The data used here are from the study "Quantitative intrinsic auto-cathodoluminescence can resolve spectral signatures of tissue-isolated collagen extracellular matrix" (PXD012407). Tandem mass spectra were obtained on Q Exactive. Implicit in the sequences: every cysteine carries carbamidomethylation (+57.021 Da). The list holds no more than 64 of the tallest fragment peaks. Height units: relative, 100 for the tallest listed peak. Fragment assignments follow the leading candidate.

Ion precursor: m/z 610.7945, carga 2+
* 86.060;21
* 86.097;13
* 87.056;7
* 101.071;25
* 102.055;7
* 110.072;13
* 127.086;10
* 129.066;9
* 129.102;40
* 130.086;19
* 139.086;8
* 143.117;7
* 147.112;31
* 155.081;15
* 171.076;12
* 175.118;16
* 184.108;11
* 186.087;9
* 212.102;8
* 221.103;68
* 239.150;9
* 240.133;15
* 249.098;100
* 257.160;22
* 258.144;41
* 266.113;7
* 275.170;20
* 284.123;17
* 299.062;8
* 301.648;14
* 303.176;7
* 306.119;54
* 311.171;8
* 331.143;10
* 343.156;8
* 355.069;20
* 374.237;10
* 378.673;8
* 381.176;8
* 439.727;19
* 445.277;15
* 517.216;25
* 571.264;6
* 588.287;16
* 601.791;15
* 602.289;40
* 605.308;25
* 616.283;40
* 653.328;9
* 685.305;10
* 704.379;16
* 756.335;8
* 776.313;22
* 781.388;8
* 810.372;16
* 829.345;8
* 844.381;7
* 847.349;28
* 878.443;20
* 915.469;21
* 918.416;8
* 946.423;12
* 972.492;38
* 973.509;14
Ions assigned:
87.06,Imm-N
101.07,Imm-Q
110.07,Imm-H
127.09,int GP-CO
129.10,y1-H2O
130.09,y1-NH3
147.11,y1
155.08,int GP
184.11,int PN-CO
212.10,int PN
221.10,a2
249.10,b2
257.16,y2-H2O
258.14,y2-NH3
275.17,y2
306.12,b3
311.17,int PNV
331.14,int VCA
374.24,y3
445.28,y4
517.22,b5
588.29,a6
601.79,parent-H2O++
605.31,y5
616.28,b6
704.38,y6
776.31,b7
829.35,b8-H2O
847.35,b8
915.47,y8
918.42,a9
946.42,b9
972.49,y9
973.51,y9 M+1
Rank 1: [-17.0265]-QHGPNVCAVQK - almost certain, 99%
Theoretical neutral mass: 1219.5768 Da
Error: -1.9 ppm
Share of listed intensity explained: 69%
Backbone bonds with an ion: 8 of 10
Measured neutral mass: 1219.574 Da
Order not fixed by the main ion series: Q1-H2, P4-N5